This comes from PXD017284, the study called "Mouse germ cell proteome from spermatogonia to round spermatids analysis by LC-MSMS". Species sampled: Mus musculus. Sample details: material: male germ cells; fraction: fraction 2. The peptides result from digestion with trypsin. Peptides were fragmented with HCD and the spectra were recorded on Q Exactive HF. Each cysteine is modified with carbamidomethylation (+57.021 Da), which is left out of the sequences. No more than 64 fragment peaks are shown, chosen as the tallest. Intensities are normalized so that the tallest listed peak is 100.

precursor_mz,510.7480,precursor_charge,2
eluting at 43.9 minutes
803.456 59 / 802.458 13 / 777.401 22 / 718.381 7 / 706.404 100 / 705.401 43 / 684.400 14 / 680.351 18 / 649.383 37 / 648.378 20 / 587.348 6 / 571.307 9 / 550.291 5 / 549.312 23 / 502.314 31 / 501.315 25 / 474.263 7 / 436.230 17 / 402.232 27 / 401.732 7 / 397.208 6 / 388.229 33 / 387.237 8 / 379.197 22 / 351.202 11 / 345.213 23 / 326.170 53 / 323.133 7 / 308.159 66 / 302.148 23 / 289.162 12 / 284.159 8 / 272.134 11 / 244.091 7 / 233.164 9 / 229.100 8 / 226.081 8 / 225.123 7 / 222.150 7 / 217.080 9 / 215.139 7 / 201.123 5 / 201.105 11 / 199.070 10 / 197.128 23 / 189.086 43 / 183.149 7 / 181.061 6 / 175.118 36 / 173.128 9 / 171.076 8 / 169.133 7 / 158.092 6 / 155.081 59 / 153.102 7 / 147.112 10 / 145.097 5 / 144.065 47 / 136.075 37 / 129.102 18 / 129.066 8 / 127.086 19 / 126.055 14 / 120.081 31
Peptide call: ENPMIFNR
Estimated confidence: confident
Monoisotopic mass: 1019.4859 Da
Mass error: -4.3 ppm
Bond coverage: 6 of 7
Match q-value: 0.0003
From protein: Dedicator of cytokinesis protein 3 (Dock3, Q8CIQ7)
Protein positions: 394-401
Protein's organism: Mus musculus
Neutral mass: 1019.481 Da
Residues the ladder does not order: E1-N2
Fragment assignments: y1 175.118; imm. F 120.081; y4 549.312; y6 777.401; y5 680.351; y3 436.230; y2 289.162; y2-17 272.134; b2-18 226.081; b2 244.091; b3-18 323.133; y1-17 158.092
Probably mixed in: DTPGFIVNR, 2+, precursor 509.77. Ions: b2 217.080; y3 388.229; y4 501.315; y5 648.378; y6 705.401; y7 802.458